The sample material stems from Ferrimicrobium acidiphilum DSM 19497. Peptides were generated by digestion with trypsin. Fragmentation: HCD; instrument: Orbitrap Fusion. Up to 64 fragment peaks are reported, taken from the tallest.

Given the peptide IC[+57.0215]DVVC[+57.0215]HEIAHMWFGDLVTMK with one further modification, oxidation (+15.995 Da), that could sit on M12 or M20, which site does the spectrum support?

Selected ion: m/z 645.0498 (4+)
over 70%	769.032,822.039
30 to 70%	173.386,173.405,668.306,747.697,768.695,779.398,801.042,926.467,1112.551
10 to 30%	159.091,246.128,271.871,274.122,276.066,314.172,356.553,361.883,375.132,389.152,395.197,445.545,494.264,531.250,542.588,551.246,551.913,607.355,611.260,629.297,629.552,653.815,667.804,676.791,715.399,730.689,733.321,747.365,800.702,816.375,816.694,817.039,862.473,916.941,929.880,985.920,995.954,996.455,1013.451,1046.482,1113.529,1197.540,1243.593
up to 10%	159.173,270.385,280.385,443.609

Answer: M20 (IC[+57.0215]DVVC[+57.0215]HEIAHMWFGDLVTM[+15.9949]K). Checked against y7 at 779.398, y8 at 926.467 and y9 at 1112.551: M20 fits, no fit for M12.

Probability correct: 99%
Labelled peaks:
W immonium	159.091
a2	246.128
b2	274.122
internal DVV	314.172
internal C[+57.0215]DV	375.132
b3	389.152
y3	395.197
b11^3+	445.545
y4	494.264
b13^3+	551.246
y5	607.355
b11^2+	667.804
b11^2+ isotope	668.306
y7-CH4SO	715.399
b12^2+	733.321
y19^3+	768.695
y7	779.398
y20^3+	822.039
y8-CH4SO	862.473
y8	926.467
b16^2+	985.920
y16^2+	995.954
y16^2+ isotope	996.455
y9	1112.551
b10	1197.540
y10	1243.593